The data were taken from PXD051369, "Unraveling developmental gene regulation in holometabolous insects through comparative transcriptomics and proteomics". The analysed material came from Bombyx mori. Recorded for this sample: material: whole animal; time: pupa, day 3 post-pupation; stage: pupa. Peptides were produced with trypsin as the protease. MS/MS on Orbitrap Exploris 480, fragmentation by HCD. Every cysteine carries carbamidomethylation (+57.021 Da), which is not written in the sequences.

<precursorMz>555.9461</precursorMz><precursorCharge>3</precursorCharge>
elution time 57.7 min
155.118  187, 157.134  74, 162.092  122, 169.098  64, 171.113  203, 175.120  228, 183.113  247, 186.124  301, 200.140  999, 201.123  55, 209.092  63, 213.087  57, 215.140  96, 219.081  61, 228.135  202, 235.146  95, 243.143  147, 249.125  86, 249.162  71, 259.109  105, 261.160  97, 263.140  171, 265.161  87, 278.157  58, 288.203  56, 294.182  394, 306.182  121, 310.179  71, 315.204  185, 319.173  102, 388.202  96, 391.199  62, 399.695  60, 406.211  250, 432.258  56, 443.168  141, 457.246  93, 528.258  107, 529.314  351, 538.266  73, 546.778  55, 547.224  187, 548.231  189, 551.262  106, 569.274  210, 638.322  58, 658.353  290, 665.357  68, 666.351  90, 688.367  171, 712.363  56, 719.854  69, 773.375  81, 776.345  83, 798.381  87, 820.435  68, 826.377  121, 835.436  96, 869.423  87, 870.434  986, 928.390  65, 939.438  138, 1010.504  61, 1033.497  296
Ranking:
1. NLYGGKYPDEPLSGR: 0.99
Mods: none | Elemental formula: C74H112N20O24 | Monoisotopic mass: 1664.8158 Da | Precursor mass error: +0.4 ppm | Bond coverage: 10 of 14 | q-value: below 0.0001 | Taxon: Bombyx mori | Observed mass: 1664.816 Da | Stretches of unproven order: N1-L2, G4-K6, S13-G14
Fragment assignments:
y1: 175.120
y3: 319.173
y4: 432.258
y5: 529.314
y5++: 265.161
y6: 658.353
y7: 773.375
y8: 870.434
y9: 1033.497
y12++: 638.322
y13++: 719.854
b2: 228.135
b3: 391.199
a2: 200.140
internal LS-H2O: 183.113
internal GK: 186.124
internal LS: 201.123
internal PD: 213.087
internal YGGK: 406.211